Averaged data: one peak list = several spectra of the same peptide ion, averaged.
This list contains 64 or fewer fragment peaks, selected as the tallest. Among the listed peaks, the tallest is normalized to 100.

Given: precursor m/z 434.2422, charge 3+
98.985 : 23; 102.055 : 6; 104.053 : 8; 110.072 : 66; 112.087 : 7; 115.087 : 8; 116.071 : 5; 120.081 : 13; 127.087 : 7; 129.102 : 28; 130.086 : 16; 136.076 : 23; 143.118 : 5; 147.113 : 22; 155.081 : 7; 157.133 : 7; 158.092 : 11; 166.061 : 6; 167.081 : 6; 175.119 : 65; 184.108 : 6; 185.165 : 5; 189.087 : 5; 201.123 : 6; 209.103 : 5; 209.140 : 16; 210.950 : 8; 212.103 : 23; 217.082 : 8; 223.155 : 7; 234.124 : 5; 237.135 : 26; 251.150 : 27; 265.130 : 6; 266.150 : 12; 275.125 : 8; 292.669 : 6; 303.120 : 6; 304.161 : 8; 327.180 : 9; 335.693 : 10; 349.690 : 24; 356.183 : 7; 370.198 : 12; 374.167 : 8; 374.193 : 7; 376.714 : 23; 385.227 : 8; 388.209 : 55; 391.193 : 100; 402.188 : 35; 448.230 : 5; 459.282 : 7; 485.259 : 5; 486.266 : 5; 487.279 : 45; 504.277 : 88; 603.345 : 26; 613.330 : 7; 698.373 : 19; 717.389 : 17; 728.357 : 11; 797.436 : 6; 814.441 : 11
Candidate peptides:
* LHHVPNVLSER [0.99]
PTMs: none; Formula: C57H93N19O16; Monoisotopic mass: 1299.7048 Da; Explained intensity: 68%; Order taken from the database: L1-H2
Interpreted peaks: imm(E) 102.055, imm(H) 110.072, imm(R-NH3) 112.087, y1-NH3 158.092, y1 175.119, internal PN-CO 184.108, internal SE-CO 189.087, internal LS 201.123, internal HV-CO 209.140, internal PN 212.103, internal SE 217.082, a2 223.155, internal HV 237.135, b2 251.150, internal HH 275.125, b5 2+ 292.669, y2 304.161, b6 2+ 349.690, b3-H2O 370.198, y3-NH3 374.167, internal HHV 374.193, b3 388.209, y3 391.193, internal HVPN 448.230, a4 459.282, y4-H2O 486.266, b4 487.279, y4 504.277, y5 603.345, b6 698.373, y6 717.389, b7 797.436, y7 814.441

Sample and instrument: This one is from Escherichia coli. Peptide fragmentation: HCD.